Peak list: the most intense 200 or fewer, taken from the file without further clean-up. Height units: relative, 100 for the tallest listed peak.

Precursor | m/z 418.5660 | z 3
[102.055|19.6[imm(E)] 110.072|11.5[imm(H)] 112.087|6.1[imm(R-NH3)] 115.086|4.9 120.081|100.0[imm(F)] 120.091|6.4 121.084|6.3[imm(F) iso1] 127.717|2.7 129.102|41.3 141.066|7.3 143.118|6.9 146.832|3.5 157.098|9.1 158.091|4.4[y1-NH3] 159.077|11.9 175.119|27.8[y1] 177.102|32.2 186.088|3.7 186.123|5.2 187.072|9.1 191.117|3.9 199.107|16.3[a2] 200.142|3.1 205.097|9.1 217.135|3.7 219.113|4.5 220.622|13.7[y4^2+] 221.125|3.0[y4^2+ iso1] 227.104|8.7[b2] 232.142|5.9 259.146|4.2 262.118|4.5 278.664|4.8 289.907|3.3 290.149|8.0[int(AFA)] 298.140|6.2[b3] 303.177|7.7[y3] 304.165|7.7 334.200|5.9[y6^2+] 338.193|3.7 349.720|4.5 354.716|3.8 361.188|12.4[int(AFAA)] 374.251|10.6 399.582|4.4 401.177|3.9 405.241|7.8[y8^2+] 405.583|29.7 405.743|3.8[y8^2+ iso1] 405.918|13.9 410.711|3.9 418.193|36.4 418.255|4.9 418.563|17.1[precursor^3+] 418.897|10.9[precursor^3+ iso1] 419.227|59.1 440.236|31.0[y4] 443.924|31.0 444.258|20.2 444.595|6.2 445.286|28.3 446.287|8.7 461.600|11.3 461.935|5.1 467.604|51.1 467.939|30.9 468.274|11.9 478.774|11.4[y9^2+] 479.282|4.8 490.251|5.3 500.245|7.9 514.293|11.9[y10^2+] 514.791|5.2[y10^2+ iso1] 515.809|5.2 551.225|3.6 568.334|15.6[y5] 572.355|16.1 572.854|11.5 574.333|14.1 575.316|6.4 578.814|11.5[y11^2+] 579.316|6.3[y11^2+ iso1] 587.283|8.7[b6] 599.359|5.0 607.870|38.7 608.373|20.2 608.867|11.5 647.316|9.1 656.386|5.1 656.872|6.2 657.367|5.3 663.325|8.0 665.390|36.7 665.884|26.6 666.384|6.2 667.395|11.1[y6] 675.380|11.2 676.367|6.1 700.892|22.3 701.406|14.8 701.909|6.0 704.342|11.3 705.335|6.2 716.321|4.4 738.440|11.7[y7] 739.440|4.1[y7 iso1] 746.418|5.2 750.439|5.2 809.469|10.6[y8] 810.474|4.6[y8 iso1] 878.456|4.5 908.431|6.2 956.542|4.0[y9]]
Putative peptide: PEAFAAVKHGAR
P(correct): 0.99
Could also be: none
Modifications: none
Share of listed intensity explained: 32%
Species: Akkermansia muciniphila
Measured neutral mass: 1252.676 Da
Peptide ends: one end was not made by the enzyme
Residues the ladder does not order: G10-A11

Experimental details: The sample derives from Akkermansia muciniphila ATCC BAA-835. Experimental condition: strain: MucT (ATCC BAA-835); material: cells; medium: basal medium; treatment: vehicle control; time: 21 h. For digestion, trypsin was used. The fragmentation method was HCD, and the measurements were made on Orbitrap Exploris 480.